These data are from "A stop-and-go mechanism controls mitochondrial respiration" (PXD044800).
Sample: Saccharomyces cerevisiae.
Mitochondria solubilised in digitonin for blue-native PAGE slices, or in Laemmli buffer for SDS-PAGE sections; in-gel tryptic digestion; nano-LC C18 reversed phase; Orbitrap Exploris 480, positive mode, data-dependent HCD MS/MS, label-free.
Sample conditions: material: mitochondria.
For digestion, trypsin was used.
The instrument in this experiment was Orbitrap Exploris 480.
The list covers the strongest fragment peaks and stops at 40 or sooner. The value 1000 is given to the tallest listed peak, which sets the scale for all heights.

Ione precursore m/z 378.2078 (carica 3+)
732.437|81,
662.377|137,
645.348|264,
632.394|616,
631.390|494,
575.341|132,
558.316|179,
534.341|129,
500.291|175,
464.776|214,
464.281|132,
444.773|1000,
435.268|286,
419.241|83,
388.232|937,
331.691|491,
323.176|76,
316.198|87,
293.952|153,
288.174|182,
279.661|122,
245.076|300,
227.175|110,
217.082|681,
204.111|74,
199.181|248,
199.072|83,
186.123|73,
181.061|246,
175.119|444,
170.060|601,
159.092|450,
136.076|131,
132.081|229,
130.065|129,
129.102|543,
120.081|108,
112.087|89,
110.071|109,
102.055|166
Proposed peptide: DELLSPFRR
Estimated confidence: confident, 99%
Other contenders: none found
Modifications: none; Elemental formula: C50H81N15O15; Theoretical neutral mass: 1131.6037 Da; Mass error: -1.8 ppm; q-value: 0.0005
Peaks accounted for:
ion	m/z
y1	175.119
y4	575.341
y4^2+	288.174
y5	662.377
y5^2+	331.691
y6^2+	388.232
y7^2+	444.773
b2	245.076
y4-NH3	558.316
y4-NH3^2+	279.661
y5-NH3	645.348
y5-NH3^2+	323.176
y8-H2O^2+	500.291
a2	217.082
internal-LL-CO	199.181
internal-LL	227.175
E immonium	102.055
R-NH3 immonium	112.087
F immonium	120.081